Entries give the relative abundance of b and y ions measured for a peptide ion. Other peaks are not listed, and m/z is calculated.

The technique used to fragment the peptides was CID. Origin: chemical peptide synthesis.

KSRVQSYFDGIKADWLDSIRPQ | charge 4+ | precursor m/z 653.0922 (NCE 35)
229.47 10 b6+++
244.13 50 y2
283.82 10 b7+++
300.18 30 b5++
343.70 30 b6++
358.19 10 y6++
371.19 10 b9+++
372.24 10 b3
400.23 180 y3
414.73 40 y7++
425.23 140 b7++
427.89 20 b11+++
443.57 10 y11+++
470.59 30 b12+++
471.30 50 b4
481.26 40 y12+++
494.27 20 b13+++
498.77 160 b8++
500.27 30 y13+++
507.77 40 y8++
513.31 320 y4
532.61 220 b14+++
538.61 30 y14+++
556.28 460 b9++
565.29 70 y9++
584.79 40 b10++
587.64 60 y15+++
594.64 260 b15+++
599.36 270 b5
600.35 589 y5
632.33 410 b16+++
641.33 460 b11++
641.99 80 y16+++
664.85 130 y11++
671.00 180 y17+++
686.39 60 b6
699.68 60 b18+++
705.38 60 b12++
713.69 50 y18+++
715.37 999 y6
721.39 70 y12++
737.38 90 b19+++
740.90 70 b13++
746.71 100 y19+++
749.90 220 y13++
789.41 480 b20+++
798.41 390 b14++
807.42 659 y14++
821.76 450 b21+++
827.76 430 y21+++
828.46 410 y7
849.46 160 b7
880.95 430 y15++
891.45 180 b15++
947.99 80 b16++
962.48 60 y16++
996.53 70 b8
1006.00 40 y17++
1014.54 130 y8
1049.02 30 b18++
1111.55 30 b9
1129.56 20 y9
1200.60 20 y10

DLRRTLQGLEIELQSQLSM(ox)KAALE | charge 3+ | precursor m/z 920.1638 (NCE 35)
442.26 15 b7++
470.77 29 b8++
527.31 59 b9++
531.31 29 y5
591.83 206 b10++
648.38 103 b11++
712.90 206 b12++
732.37 29 y13++
755.45 29 b6
765.38 59 y7
769.44 132 b13++
788.92 29 y14++
833.47 999 b14++
876.98 88 b15++
878.47 29 y8
883.51 59 b7
940.53 29 b8
941.01 279 b16++
997.56 455 b17++
1006.52 29 y9
1041.07 118 b18++
1093.56 44 y10
1114.59 353 b19++
1178.64 147 b20++
1182.66 29 b10
1187.64 44 y21++
1214.15 59 b21++
1249.67 176 b22++
1306.22 29 b23++
1334.70 29 y12

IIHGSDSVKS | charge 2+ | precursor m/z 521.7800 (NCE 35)
227.18 20 b2
234.14 40 y2
340.17 180 y7++
364.23 150 b3
408.70 999 y8++
420.25 110 y4
421.26 30 b4
465.24 70 y9++
469.26 340 b9++
622.30 20 y6
623.31 80 b6
679.33 200 y7
710.35 20 b7
809.42 190 b8
816.38 170 y8

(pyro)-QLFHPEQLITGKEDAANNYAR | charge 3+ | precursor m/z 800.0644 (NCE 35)
303.66 10 b5++
354.67 10 y6++
368.18 10 b6++
372.19 10 b3
409.22 20 y3
488.75 20 b8++
509.25 160 b4
512.23 20 y9++
523.26 30 y4
545.29 20 b9++
576.28 50 y10++
595.81 30 b10++
604.79 70 y11++
606.30 20 b5
624.32 30 b11++
637.31 120 y5
655.31 110 y12++
688.37 20 b12++
708.34 120 y6
711.85 40 y13++
735.35 90 b6
752.89 140 b13++
768.39 120 y14++
779.38 270 y7
810.41 40 b14++
832.42 80 y15++
845.93 30 b15++
863.40 70 b7
881.44 20 b16++
894.41 160 y8
896.94 60 y16++
938.47 40 b17++
945.47 999 y17++
976.49 130 b8
995.49 30 b18++
1014.00 40 y18++
1023.45 270 y9
1077.02 20 b19++
1087.53 20 y19++
1089.57 160 b9
1112.54 50 b20++
1144.08 20 y20++
1151.54 30 y10
1190.62 60 b10
1208.57 60 y11
1247.64 20 b11
1309.61 70 y12
1375.74 10 b12
1422.70 10 y13

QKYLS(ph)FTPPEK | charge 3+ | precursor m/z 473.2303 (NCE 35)
147.11 42 y1
235.63 333 y4++
276.16 42 y2
286.16 312 y5++
350.66 167 b5++
359.69 271 y6++
373.21 500 y3
420.22 21 b3
443.19 250 y7++
470.26 21 y4
499.73 42 y8++
571.31 999 y5
636.29 62 b10++
645.31 62 y10++
700.31 167 b5
718.38 250 y6
847.38 42 b6
948.42 21 b7

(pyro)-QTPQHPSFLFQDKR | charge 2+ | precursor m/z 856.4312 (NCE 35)
303.21 200 y2
418.24 10 y3
546.30 20 y4
569.31 30 y9++
575.26 210 b5
637.84 70 y10++
672.31 10 b6
693.37 90 y5
750.39 100 y12++
759.34 20 b7
806.45 70 y6
906.41 20 b8
953.52 40 y7
1019.49 50 b9
1040.55 80 y8
1137.61 999 y9
1166.56 30 b10
1274.66 40 y10
1294.62 20 b11
1409.65 330 b12
1537.74 50 b13

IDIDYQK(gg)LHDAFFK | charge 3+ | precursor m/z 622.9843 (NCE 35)
229.12 160 b2
294.18 20 y2
342.20 30 b3
382.69 20 y6++
439.23 60 y7++
441.25 10 y3
457.23 80 b4
512.29 60 y4
552.29 10 b8++
560.30 70 y8++
627.31 20 y5
678.33 30 b10++
705.86 569 y10++
713.85 10 b11++
748.35 20 b6
763.38 999 y11++
764.37 140 y6
787.39 20 b12++
819.92 999 y12++
860.92 50 b13++
877.46 579 y7
990.49 10 b7

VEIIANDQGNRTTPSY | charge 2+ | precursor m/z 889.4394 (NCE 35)
269.11 10 y2
342.20 30 b3
366.17 440 y3
455.29 20 b4
467.21 60 y4
526.32 20 b5
568.26 20 y5
640.37 20 b6
662.30 10 y12++
706.86 20 b13++
718.84 60 y13++
724.36 70 y6
755.39 50 b7
775.38 70 y14++
798.90 140 b15++
838.41 30 y7
895.43 50 y8
940.47 20 b9
1023.49 50 y9
1054.52 30 b10
1138.51 60 y10
1210.62 100 b11
1252.56 110 y11
1311.67 110 b12
1323.59 130 y12
1412.71 999 b13
1436.68 20 y13

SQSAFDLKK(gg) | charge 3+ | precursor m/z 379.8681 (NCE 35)
131.08 20 y1++
216.10 460 b2
251.67 440 y3++
261.16 80 y1
303.13 40 b3
309.18 30 y4++
374.17 559 b4
382.72 10 y5++
389.25 70 y2
418.24 120 y6++
439.22 60 b8++
461.75 999 y7++
502.33 110 y3
525.78 20 y8++
617.36 120 y4
636.26 90 b6
764.43 120 y5

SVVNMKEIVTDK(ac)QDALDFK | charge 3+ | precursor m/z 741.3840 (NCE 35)
286.18 70 b3
294.18 400 y2
394.70 10 b7++
400.22 30 b4
409.21 470 y3
418.71 50 y7++
451.24 50 b8++
500.78 140 b9++
503.76 200 y8++
522.29 240 y4
531.26 110 b5
551.30 100 b10++
561.28 260 y9++
593.33 170 y5
608.82 140 b11++
611.80 999 y10++
659.35 130 b6
661.34 350 y11++
693.87 370 b12++
708.36 559 y6
717.88 70 y12++
757.90 120 b13++
782.40 30 y13++
788.40 90 b7
815.41 170 b14++
836.41 470 y7
846.45 260 y14++
850.93 340 b15++
901.48 420 b8
907.47 779 b16++
911.97 60 y15++
964.99 859 b17++
968.99 519 y16++
1000.55 739 b9
1006.52 210 y8
1018.52 989 y17++
1038.52 719 b18++
1068.06 20 y18++
1101.60 150 b10
1121.55 230 y9
1216.62 80 b11
1222.59 270 y10
1321.66 20 y11
1386.73 40 b12

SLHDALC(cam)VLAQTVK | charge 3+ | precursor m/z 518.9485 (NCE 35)
201.12 20 b2
227.11 40 b4++
246.18 60 y2
262.63 20 b5++
273.67 20 y5++
319.17 40 b6++
330.21 270 y6++
338.18 30 b3
347.23 80 y3
379.74 130 y7++
399.18 310 b7++
448.72 919 b8++
453.21 30 b4
459.76 220 y8++
475.29 300 y4
505.26 999 b9++
524.25 10 b5
540.78 80 b10++
546.32 889 y5
551.82 30 y10++
604.81 30 b11++
609.33 20 y11++
637.33 130 b6
655.33 240 b12++
659.41 729 y6
677.86 70 y12++
704.87 230 b13++
734.40 20 y13++
758.48 260 y7
797.36 130 b7
896.43 260 b8
918.51 20 y8
1009.51 20 b9

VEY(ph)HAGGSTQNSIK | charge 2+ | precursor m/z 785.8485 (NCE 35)
229.12 10 b2
260.20 20 y2
347.23 50 y3
461.27 70 y4
472.15 170 b3
550.28 90 y11++
555.72 20 b10++
589.33 50 y5
609.21 250 b4
612.74 20 b11++
656.25 50 b12++
671.79 999 y12++
680.24 400 b5
690.38 130 y6
712.80 40 b13++
736.31 190 y13++
737.27 210 b6
777.41 609 y7
794.29 40 b7
834.43 160 y8
881.32 30 b8
891.45 759 y9
962.49 549 y10
1099.55 260 y11
1110.43 70 b10
1224.47 60 b11
1311.50 20 b12
1342.58 20 y12
1424.58 30 b13